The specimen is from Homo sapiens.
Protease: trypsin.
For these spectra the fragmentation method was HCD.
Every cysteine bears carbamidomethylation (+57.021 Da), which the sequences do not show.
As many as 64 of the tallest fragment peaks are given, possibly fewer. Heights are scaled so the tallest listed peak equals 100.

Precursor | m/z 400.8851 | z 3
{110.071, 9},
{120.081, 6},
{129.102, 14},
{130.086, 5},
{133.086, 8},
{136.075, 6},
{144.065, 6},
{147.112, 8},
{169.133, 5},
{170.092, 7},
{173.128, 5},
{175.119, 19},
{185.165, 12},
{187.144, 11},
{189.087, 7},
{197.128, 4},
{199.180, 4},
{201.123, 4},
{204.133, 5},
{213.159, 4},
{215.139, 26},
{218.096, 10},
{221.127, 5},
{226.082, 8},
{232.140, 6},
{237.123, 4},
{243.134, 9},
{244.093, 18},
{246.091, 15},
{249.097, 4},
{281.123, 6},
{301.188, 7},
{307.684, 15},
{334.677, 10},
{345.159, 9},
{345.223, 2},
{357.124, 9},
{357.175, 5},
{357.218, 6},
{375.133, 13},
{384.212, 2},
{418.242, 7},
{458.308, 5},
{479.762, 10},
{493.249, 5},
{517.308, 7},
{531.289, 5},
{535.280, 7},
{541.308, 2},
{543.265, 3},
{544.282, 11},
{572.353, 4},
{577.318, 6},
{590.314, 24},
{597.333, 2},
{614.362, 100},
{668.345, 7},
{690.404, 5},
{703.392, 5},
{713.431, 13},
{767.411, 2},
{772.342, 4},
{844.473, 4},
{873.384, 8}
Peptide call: IENMVPVKDR (99%)
Monoisotopic mass: 1199.6332 Da; Bonds covered: 8 of 9; Protein: Cytochrome c oxidase assembly protein COX11, mitochondrial (COX11, Q9Y6N1); Protein's organism: Homo sapiens; Precursor neutral mass: 1199.633 Da; Residues whose order the peaks leave open: K8-D9
Assignments:
y5+ 614.362
a2+ 215.139
y1+ 175.119
internal EN 244.093
y5++ 307.684
internal NM 246.091
internal ENM 375.133
y6+ 713.431
y9++ 544.282
internal NM-CO 218.096
y8++ 479.762
internal ENM-H2O 357.124
b2+ 243.134
internal NMV 345.159
internal EN-H2O 226.082
y9-H2O++ 535.280
y4+ 517.308
y3+ 418.242
y6++ 357.218
internal VP-CO 169.133
b3+ 357.175
internal VP 197.128
y7+ 844.473
y5-NH3+ 597.333